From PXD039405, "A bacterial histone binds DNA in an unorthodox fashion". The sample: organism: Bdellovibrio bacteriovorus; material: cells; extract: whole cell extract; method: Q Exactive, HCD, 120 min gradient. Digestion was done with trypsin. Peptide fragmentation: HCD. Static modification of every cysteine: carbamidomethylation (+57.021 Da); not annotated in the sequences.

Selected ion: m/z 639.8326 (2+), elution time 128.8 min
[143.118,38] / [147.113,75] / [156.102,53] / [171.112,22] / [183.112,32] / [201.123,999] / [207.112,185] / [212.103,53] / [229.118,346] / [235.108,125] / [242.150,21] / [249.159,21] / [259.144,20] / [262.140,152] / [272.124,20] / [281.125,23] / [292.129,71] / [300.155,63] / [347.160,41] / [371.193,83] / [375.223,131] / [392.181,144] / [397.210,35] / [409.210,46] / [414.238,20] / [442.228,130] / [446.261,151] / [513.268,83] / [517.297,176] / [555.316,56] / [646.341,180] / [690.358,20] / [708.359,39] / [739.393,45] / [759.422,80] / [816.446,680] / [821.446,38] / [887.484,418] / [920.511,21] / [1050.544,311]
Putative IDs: {"DIYAGLEAALDK": 0.99}
Elemental formula: C57H91N13O20
Error: +0.2 ppm
Matched intensity: 85%
Protein: Hydantoin utilization protein (hyuA, Q6MP10)
Organism: Bdellovibrio bacteriovorus
Peak identities:
int(GL-CO) 143.118
y1 147.113
int(GL) 171.112
a2 201.123
int(YA-CO) 207.112
b2 229.118
int(YA) 235.108
int(AGL) 242.150
y2 262.140
int(EAA) 272.124
int(YAG) 292.129
int(GLE) 300.155
int(AGLE) 371.193
y3 375.223
b3 392.181
y4 446.261
y5 517.297
y6 646.341
y7 759.422
y8 816.446
y9 887.484
y10 1050.544